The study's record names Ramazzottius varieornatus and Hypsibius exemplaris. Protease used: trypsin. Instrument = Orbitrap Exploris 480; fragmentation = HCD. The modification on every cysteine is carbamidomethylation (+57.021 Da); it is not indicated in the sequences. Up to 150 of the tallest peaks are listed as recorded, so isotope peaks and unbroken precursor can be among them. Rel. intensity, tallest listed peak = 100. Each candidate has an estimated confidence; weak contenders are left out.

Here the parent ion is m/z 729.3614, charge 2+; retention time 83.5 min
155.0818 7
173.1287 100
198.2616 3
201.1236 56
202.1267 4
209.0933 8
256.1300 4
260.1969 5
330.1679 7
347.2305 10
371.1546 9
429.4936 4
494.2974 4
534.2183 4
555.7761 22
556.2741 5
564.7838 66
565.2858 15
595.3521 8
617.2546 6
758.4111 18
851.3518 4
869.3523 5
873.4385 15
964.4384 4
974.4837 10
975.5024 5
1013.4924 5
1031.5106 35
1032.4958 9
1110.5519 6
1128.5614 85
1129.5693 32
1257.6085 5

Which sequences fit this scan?
SLEPGTDYTFSIK (firm, 99%)

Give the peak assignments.
155.0818 internal PG
173.1287 a2
201.1236 b2
202.1267 b2 isotope
256.1300 internal PGT
260.1969 y2
330.1679 b3
347.2305 y3
371.1546 internal PGTD
494.2974 y4
534.2183 internal PGTDY
555.7761 y10-H2O++
556.2741 y10-H2O++ isotope
564.7838 y10++
565.2858 y10++ isotope
595.3521 y5
758.4111 y6
873.4385 y7
964.4384 b9
974.4837 y8
1013.4924 y9-H2O
1031.5106 y9
1110.5519 y10-H2O
1128.5614 y10
1129.5693 y10 isotope
1257.6085 y11

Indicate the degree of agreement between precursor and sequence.
The error is -0.2 ppm, given a calculated m/z of 729.3616.

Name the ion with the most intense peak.
Identity of m/z 173.1287: a2 - the first 2 residues (SL), charge 1+, minus CO.

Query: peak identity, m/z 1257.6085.
The signal at m/z 1257.6085 corresponds to y11, namely the last 11 residues (EPGTDYTFSIK), charge 1+.